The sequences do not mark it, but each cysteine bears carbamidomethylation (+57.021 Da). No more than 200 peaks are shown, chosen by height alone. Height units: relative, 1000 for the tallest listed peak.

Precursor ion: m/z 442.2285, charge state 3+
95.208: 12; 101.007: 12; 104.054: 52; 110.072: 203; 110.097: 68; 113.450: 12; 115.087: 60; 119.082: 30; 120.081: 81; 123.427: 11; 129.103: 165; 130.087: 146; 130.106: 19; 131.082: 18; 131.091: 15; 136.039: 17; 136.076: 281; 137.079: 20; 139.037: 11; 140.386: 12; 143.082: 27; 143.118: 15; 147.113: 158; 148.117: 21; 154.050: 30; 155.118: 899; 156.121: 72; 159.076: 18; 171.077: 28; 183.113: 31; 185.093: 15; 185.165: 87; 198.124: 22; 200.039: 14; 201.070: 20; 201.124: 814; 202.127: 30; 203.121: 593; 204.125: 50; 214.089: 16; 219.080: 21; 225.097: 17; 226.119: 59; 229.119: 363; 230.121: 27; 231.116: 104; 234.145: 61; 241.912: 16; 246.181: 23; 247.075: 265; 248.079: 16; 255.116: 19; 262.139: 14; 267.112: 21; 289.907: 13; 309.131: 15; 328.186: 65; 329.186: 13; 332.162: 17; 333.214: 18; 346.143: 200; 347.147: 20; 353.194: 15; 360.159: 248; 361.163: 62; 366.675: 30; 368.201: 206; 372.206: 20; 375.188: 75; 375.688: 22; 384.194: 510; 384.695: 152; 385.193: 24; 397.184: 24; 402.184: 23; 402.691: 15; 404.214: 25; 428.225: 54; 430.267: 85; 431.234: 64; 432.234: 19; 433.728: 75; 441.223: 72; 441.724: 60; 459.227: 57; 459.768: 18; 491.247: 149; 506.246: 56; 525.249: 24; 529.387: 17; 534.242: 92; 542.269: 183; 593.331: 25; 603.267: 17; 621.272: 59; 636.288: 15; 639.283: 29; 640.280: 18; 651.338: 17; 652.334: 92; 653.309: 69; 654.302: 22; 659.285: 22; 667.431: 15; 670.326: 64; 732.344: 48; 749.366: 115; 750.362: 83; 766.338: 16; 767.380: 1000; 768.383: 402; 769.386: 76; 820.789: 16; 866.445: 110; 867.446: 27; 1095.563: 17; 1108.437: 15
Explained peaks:
147.11 y1+ +K
234.15 y2+ +S
428.23 y4+ +GH
542.27 y5+ +N
670.33 y6+ +Q
767.38 y7+ +P
384.19 y7++
866.45 y8+ +V
433.73 y8++
231.12 b2+ +VM
346.14 b3+ +D
459.23 b4+ +I
129.10 y1-H2O+
130.09 y1-NH3+
353.19 y3-H2O+
749.37 y7-H2O+
375.19 y7-H2O++
203.12 a2+
431.23 a4+
198.12 int PQ-CO
201.12 int DI-CO
219.08 int MD-CO
225.10 int HS
226.12 int PQ
229.12 int DI
247.08 int MD
309.13 int NGH
328.19 int DIV
360.16 int MDI
397.18 int PQNG
534.24 int PQNGH
621.27 int PQNGHS
104.05 immonium M
110.07 immonium H
130.11 y1-H2O+ isotope
131.09 y1-NH3+ isotope
148.12 y1+ isotope
202.13 int DI-CO isotope
204.13 a2+ isotope
230.12 int DI isotope
248.08 int MD isotope
329.19 int DIV isotope
347.15 b3+ isotope
361.16 int MDI isotope
375.69 y7-H2O++ isotope
384.70 y7++ isotope
385.19 y7++ 2nd isotope
432.23 a4+ isotope
768.38 y7+ isotope
769.39 y7+ 2nd isotope
867.45 y8+ isotope
Best candidate: VMDIVPQNGHSK
Match confidence: almost certain, 99%
Modified residues: none
Formula: C56H93N17O18S
Calculated monoisotopic mass: 1323.6605 Da
Precursor error: +2.4 ppm
Bonds covered: 9 of 11

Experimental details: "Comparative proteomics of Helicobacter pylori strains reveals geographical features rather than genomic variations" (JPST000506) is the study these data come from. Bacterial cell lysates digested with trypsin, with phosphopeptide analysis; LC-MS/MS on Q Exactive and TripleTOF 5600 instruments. Recorded for this sample: organism: Helicobacter pylori. Proteolysis was carried out with trypsin.